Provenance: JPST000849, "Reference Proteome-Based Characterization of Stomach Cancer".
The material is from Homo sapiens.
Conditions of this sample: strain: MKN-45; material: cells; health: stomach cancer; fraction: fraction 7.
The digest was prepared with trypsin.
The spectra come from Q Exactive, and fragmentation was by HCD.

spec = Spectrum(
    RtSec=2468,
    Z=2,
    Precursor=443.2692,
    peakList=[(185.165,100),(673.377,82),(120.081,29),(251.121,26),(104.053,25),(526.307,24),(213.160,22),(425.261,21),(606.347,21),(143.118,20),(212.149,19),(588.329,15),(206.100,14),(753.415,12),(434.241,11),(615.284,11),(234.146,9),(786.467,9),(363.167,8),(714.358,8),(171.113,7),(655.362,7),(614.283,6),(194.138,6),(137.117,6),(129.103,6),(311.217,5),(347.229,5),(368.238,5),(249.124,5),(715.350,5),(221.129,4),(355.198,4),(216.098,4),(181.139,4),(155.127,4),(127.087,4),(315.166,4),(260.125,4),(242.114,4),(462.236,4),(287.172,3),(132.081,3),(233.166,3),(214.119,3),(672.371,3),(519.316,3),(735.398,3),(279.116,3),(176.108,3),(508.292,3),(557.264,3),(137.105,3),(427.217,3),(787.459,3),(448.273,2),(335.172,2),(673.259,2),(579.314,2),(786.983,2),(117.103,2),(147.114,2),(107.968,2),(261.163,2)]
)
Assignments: 120.081 Imm-F, 137.117 y1-H2O, 155.127 y1, 176.108 y4-NH3++, 185.165 a2, 194.138 y2-H2O, 212.149 y2, 213.160 b2, 214.119 internal-GGV, 216.098 internal-TGG, 221.129 internal-FT-CO, 249.124 internal-FT, 311.217 y3, 315.166 internal-TGGV, 363.167 internal-FTGG, 368.238 y4, 425.261 y5, 508.292 y6-H2O, 526.307 y6, 655.362 y7-H2O, 673.377 y7, 786.467 y8
Peptide: VIFTGGVGK[+8.0142]
Confidence in the match: very high
Formula: C35[13C]6H68N8[15N]2O11
Theoretical neutral mass: 884.5211 Da
Precursor error: +3.1 ppm
Bonds covered: 8 of 8
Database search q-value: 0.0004
Protein: Choline/ethanolaminephosphotransferase 1 (CEPT1, Q9Y6K0)
Protein's organism: Homo sapiens
Measured neutral mass: 884.524 Da
Order not fixed by the main ion series: none